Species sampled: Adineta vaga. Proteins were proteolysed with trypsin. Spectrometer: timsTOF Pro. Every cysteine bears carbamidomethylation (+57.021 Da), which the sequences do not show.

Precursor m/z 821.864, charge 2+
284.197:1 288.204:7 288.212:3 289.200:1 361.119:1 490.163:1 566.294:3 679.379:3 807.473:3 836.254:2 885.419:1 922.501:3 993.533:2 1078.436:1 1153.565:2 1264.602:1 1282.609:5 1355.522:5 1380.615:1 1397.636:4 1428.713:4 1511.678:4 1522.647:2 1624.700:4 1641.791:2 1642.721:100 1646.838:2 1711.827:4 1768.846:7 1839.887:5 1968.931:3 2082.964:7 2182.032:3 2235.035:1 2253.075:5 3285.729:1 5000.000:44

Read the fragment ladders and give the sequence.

Converting the precursor at m/z 821.864 (2+) to neutral mass gives 1641.713 Da.

y ladder (C-terminus first), start = water + proton (19.018):
y2 288.204: +269.186 = a gap that fits L/I + R (order open)
y4 566.294: +278.090 = a gap that fits D + Y, or F + M, or M + M(+15.99) (order open)
y5 679.379: +113.085 = L/I
y6 807.473: +128.094 = K
y7 922.501: +115.028 = D
y8 993.533: +71.032 = A
y9 1153.565: +160.032 = C(+57.02)
y10 1282.609: +129.044 = E
y11 1397.636: +115.027 = D
y12 1511.678: +114.042 = N
From the final y ion to the whole peptide (MH+): 131.04 = M

b series | from N-terminus | start H+ (1.007):
b? 361.119: +360.112 = an unread stretch
b? 490.163: +129.044 = E
b? 836.254: +346.091 = a gap that fits C(+57.02) + W (order open)
b? 1355.522: +519.268 = an unread stretch
Last b ion to whole peptide (MH+, less water): 269.19 = a gap that fits L/I + R (order open)

The steps fix MNDECADKL[278.090 Da][269.186 Da], where a mass stands for residues that they leave open. Leu and Ile weigh the same, so both are written L.

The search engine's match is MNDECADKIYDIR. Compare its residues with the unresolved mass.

278.090 Da is YD, whose residues add up to 278.090.
269.186 Da is IR, whose residues add up to 269.185.
Calculated mass 1641.713 Da; observed 1641.713 Da.

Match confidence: 0.99
Peak labels: y2 at 288.204 | b3 at 361.119 | b4 at 490.163 | y4 at 566.294 | y5 at 679.379 | y6 at 807.473 | b7 at 836.254 | y7 at 922.501 | y8 at 993.533 | y9 at 1153.565 | y10-H2O at 1264.602 | y10 at 1282.609 | b11 at 1355.522 | y11-NH3 at 1380.615 | y11 at 1397.636 | y12 at 1511.678 | parent at 1642.721